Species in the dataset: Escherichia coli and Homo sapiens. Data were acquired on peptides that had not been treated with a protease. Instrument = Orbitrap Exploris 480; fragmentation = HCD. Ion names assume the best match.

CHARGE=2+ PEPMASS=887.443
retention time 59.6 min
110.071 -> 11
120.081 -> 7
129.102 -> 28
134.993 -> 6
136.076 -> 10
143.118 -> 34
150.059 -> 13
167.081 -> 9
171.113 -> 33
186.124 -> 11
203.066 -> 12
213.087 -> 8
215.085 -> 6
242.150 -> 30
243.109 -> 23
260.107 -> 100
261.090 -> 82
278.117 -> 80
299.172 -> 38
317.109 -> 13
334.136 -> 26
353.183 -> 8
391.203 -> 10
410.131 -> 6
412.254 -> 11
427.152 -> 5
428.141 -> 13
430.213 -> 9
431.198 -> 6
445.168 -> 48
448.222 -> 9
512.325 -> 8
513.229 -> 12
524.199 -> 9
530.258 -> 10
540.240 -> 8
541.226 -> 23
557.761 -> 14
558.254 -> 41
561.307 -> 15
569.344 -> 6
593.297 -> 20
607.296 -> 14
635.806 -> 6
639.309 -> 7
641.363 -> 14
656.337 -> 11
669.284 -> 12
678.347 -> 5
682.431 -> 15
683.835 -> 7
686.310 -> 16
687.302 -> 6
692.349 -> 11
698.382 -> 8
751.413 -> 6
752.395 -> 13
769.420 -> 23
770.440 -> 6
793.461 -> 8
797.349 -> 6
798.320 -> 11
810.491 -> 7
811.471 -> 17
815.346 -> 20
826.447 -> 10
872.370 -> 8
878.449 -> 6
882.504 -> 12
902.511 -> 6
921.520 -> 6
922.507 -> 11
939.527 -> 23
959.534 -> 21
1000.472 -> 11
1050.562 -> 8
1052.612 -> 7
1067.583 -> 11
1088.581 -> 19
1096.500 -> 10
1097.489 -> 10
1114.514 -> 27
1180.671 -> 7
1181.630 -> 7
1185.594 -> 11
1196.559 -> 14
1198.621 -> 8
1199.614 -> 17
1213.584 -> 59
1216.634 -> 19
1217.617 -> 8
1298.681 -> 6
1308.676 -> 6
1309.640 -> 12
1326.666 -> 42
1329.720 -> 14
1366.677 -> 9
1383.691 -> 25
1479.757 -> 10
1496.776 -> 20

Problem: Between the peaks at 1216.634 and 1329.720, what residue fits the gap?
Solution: Spacing 113.086 -> leucine or isoleucine (L/I), residue mass 113.084.

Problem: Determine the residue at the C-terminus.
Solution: M = methionine.

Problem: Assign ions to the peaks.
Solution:
ion	m/z
y2-H2O	260.107
y2-NH3	261.090
y2	278.117
b11	1213.584
b4	445.168
b12	1326.666
b5	558.254
int(GLQ)	299.172
int(IG-CO)	143.118
int(IG)	171.113
int(QL)	242.150
b10	1114.514
b13	1383.691
int(NQ)	243.109
b5-NH3	541.226
y9	959.534
b14	1496.776
b7	815.346
y11	1216.634
y10	1088.581
y11-NH3	1199.614
b6	686.310
y5	561.307
b11++	607.296
y12	1329.720
b10++	557.761
b11-NH3	1196.559
b3	317.109
y1	150.059
b4-NH3	428.141
b2	203.066
b12-NH3	1309.640
b6-NH3	669.284
b7-NH3	798.320
b13++	692.349
b9	1000.472
int(GK)	186.124
a11	1185.594
int(IGLQ)	412.254
b14-NH3	1479.757
a5	530.258
b10-H2O	1096.500
b10-NH3	1097.489
y3	391.203
b13-NH3	1366.677
y4	448.222
y4-H2O	430.213
b8	872.370
y11-H2O	1198.621
b5-H2O	540.240
b13-NH3++	683.835
y8	902.511
b7-H2O	797.349
y4-NH3	431.198
precursor-H2O++	878.449
b4-H2O	427.152

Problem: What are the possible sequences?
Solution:
1) SDNQLQEGKNVIGLQM (99%)

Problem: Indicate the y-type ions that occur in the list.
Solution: y1, y2, y3, y4, y5, y8, y9, y10, y11 and y12.